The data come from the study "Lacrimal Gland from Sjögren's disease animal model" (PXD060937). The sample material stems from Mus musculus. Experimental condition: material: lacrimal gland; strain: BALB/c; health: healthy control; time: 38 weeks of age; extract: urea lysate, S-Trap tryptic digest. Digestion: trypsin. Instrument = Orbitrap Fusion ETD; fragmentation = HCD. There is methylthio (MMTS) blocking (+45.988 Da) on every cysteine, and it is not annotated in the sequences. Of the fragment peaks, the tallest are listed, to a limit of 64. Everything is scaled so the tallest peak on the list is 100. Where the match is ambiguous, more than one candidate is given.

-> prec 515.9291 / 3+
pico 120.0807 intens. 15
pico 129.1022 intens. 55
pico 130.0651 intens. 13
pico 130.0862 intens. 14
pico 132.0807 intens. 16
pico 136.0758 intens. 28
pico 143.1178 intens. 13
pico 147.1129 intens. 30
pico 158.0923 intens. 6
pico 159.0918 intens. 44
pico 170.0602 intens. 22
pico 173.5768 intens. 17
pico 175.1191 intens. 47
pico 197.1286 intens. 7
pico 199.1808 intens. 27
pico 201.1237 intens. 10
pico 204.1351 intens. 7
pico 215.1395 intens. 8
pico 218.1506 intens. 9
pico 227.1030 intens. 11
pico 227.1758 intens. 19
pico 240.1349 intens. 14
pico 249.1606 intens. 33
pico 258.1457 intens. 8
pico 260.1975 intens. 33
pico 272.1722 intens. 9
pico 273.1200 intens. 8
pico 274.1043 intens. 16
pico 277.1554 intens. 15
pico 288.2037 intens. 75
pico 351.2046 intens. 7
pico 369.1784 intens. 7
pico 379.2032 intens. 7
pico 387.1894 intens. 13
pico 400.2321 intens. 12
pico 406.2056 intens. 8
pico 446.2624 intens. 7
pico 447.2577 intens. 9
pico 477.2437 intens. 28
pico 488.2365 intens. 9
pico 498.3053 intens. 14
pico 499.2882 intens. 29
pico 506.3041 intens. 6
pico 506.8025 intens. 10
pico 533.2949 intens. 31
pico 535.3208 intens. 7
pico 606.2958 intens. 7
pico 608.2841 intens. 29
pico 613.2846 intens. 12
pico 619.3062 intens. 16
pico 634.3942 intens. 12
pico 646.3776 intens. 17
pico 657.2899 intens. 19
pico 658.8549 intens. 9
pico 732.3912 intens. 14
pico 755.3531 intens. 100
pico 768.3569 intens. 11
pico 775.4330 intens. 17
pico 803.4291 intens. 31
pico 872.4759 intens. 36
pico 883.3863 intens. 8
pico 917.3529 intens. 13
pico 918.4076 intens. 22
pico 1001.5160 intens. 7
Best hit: WTEKEPEISADLK (confidence 99%)
Monoisotopic mass: 1544.7722 Da
Share of listed intensity explained: 30%
Bonds covered: 7 of 12
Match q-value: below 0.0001
Protein: Exocrine gland secreted peptide 18 (Esp18, A8R0V1)
Identified fragments: y1 = 147.1129; y2 = 260.1975; y4 = 446.2624; y5 = 533.2949; y6 = 646.3776; y8 = 872.4759; y9 = 1001.5160; y1-H2O = 129.1022; y1-NH3 = 130.0862; y5-H2O++ = 258.1457; b5-NH3 = 657.2899; b7-NH3 = 883.3863; internal SAD = 274.1043; internal EKE-H2O = 369.1784; internal EKE = 387.1894; internal TEKE = 488.2365; internal PEISAD = 613.2846; imm. W = 159.0918
Likely also present: IYFMAGSSR, 2+, precursor 516.25. Ions: y1 = 175.1191; b2 = 277.1554; y4 = 406.2056; y5 = 477.2437; y6 = 608.2841; y7 = 755.3531